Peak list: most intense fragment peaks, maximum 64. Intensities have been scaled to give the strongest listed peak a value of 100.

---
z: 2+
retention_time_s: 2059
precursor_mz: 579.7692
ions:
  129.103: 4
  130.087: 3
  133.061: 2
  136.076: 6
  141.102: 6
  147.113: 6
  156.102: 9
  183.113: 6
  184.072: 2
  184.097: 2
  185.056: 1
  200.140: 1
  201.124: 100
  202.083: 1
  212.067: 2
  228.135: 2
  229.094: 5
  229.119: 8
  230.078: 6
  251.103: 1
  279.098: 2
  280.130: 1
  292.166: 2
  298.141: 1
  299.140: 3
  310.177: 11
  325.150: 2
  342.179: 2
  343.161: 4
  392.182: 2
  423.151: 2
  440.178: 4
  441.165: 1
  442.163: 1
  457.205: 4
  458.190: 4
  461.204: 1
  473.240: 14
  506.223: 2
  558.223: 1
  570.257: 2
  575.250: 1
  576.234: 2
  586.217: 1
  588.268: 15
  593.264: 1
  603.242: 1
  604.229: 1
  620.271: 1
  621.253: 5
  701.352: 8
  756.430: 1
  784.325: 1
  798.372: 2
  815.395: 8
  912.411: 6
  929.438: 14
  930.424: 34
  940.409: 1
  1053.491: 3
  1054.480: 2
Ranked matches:
1) DIN(deam)NIDYYK (55%)
2) DINN(deam)IDYYK (30%)
3) DINNIDYYK at M+1 (15%)
Ions assigned (top candidate): y1 at 147.113 | y2 at 310.177 | y3 at 473.240 | y4 at 588.268 | y5 at 701.352 | y6 at 815.395 | y7 at 930.424 | b2 at 229.119 | b4 at 458.190 | y1-H2O at 129.103 | y1-NH3 at 130.087 | y2-H2O at 292.166 | y4-H2O at 570.257 | y6-NH3 at 798.372 | y7-H2O at 912.411 | y7-NH3++ at 457.205 | b4-H2O at 440.178 | b4-NH3 at 441.165 | a2 at 201.124 | int NI-CO at 200.140 | int N(deam)N-CO at 202.083 | int NI at 228.135 | int N(deam)N at 230.078 | int DY-CO at 251.103 | int DY at 279.098 | int IN(deam)N at 343.161 | int IDY at 392.182 | int DYY at 442.163 | int NIDY at 506.223 | immonium Y at 136.076

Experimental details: Material from Homo sapiens was analysed. Digestion was done with trypsin. Fragmentation: HCD.